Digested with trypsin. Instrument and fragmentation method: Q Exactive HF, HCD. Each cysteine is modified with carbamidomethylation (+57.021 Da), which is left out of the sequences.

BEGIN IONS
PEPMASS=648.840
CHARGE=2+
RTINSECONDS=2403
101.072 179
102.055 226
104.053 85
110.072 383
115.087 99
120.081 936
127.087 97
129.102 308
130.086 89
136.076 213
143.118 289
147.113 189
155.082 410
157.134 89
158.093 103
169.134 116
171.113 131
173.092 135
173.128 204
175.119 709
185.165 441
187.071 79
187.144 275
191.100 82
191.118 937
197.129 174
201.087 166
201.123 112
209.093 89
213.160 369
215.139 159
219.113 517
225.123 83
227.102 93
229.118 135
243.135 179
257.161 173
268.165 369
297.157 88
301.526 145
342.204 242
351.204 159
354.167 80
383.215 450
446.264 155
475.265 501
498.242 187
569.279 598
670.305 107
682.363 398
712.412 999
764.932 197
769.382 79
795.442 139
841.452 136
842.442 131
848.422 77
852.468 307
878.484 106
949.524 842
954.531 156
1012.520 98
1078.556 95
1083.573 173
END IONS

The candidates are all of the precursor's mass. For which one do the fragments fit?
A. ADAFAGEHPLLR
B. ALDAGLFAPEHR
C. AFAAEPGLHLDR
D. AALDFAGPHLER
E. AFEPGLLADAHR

E fits best. The b and y ions that match come to 2 for A, 1 for B, 3 for C, 1 for D and 11 for E.

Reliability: high
Identified fragments:
imm E 102.055
imm H 110.072
imm F 120.081
int PG-CO 127.087
int GL-CO 143.118
int PG 155.082
y1-NH3+ 158.093
int GL 171.113
y1+ 175.119
int AD 187.071
a2+ 191.118
int EP-H2O 209.093
b2+ 219.113
int EP 227.102
int PGL 268.165
y3+ 383.215
y9++ 475.265
y4+ 498.242
y5+ 569.279
y6+ 682.363
y7+ 795.442
y8+ 852.468
y9+ 949.524
y10+ 1078.556